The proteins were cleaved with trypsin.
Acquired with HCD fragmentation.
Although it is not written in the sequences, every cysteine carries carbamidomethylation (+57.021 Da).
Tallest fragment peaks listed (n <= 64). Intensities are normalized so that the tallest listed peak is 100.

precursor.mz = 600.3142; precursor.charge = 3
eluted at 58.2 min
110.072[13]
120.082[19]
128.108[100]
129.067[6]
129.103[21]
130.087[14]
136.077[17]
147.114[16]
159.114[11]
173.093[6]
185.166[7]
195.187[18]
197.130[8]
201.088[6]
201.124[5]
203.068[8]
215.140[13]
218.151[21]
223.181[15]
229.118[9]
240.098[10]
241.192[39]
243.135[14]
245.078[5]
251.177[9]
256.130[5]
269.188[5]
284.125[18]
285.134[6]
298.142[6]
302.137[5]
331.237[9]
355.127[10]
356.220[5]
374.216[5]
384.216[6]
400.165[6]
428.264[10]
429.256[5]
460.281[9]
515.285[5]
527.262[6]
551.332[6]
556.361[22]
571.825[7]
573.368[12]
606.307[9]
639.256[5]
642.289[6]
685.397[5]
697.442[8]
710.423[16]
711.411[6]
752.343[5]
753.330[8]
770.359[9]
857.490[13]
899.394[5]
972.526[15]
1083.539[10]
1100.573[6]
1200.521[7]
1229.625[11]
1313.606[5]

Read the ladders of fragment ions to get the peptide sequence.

The neutral mass is 1797.921 Da for the 3+ precursor at m/z 600.3142.

The y ladder begins at 19.018 (water plus a proton) and is read from the C-terminus:
y1 147.114: +128.096 = K
y2 218.151: +71.037 = A
y3 331.237: +113.086 = L/I
y4 460.281: +129.044 = E
y5 573.368: +113.087 = L/I
y6 710.423: +137.055 = H
y7 857.490: +147.067 = F
y8 972.526: +115.036 = D
y9 1100.573: +128.047 = Q
y10 1229.625: +129.052 = E
Delta (MH+ - last y): 569.30 = an open gap

Starting from a proton (1.007), the b series reads from the N-terminus:
b 269.188: +268.181 = an open gap
b 384.216: +115.028 = D

Given the precursor mass, the b ion at 384.216 and the y ion at 1229.625 break bonds that are 186.09 apart: a gap (could be W, or S + V, in either order)

These singly charged ions give only part of the sequence: [gap 268.181]D[gap 186.09]EQDFHLELAK. Mass does not tell L from I, so L stands for either.

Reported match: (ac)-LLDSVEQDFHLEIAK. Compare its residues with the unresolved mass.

268.181 Da is (ac)-LL, whose residues add up to 268.179.
186.09 Da is SV, whose residues add up to 186.100.
Whole peptide: calculated 1797.915 Da, measured 1797.921.

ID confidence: very strong
Fragment ions:
147.114 → y1+
218.151 → y2+
331.237 → y3+
460.281 → y4+
573.368 → y5+
710.423 → y6+
857.490 → y7+
429.256 → y7++
972.526 → y8+
1100.573 → y9+
1229.625 → y10+
269.188 → b2+
384.216 → b3+
129.103 → y1-H2O+
130.087 → y1-NH3+
201.124 → y2-NH3+
606.307 → y10-H2O++
251.177 → b2-H2O+
128.108 → a1+
241.192 → a2+
356.220 → a3+
203.068 → int. DS
215.140 → int. LE-CO
229.118 → int. LD
243.135 → int. LE
284.125 → int. DSV-H2O
302.137 → int. DSV
400.165 → int. DFH
527.262 → int. FHLE
110.072 → immonium H
120.082 → immonium F